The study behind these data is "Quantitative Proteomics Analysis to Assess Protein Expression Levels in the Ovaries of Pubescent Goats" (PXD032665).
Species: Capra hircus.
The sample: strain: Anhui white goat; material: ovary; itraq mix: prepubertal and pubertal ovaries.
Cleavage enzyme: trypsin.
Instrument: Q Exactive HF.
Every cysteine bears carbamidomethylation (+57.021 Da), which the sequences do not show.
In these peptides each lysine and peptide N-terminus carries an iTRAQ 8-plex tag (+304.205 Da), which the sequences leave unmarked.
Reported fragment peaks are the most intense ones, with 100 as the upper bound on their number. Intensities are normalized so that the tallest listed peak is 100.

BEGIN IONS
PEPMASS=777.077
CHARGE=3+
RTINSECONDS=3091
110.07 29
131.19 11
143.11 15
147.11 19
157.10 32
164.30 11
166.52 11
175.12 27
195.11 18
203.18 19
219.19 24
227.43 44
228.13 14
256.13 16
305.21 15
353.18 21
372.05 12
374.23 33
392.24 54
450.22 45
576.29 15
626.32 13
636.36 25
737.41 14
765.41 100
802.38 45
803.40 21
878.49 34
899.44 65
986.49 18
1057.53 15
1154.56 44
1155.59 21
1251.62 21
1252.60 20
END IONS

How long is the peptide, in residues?
The peptide is 19 residues long.

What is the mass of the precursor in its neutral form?
In daltons, 2328.209, from (m/z − 1.00728) × 3.

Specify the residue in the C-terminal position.
Arginine, i.e. R.

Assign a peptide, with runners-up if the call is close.
SPFEIISPPASPPEMAAQR
ID confidence: 99%
Other contenders: nothing close

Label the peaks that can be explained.
y1 (175.12), y5 (576.29), y7 (802.38), y8 (899.44), y8²⁺ (450.22), y10 (1057.53), y11 (1154.56), y12 (1251.62), y12²⁺ (626.32), b1 (392.24), b3 (636.36), b4 (765.41), b5 (878.49), a4 (737.41), internal PAS (256.13), internal SPPA (353.18), tag ion (305.21)

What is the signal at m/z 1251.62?
The ion at m/z 1251.62 is y12, corresponding to the last 12 residues (PPASPPEMAAQR), charge 1+.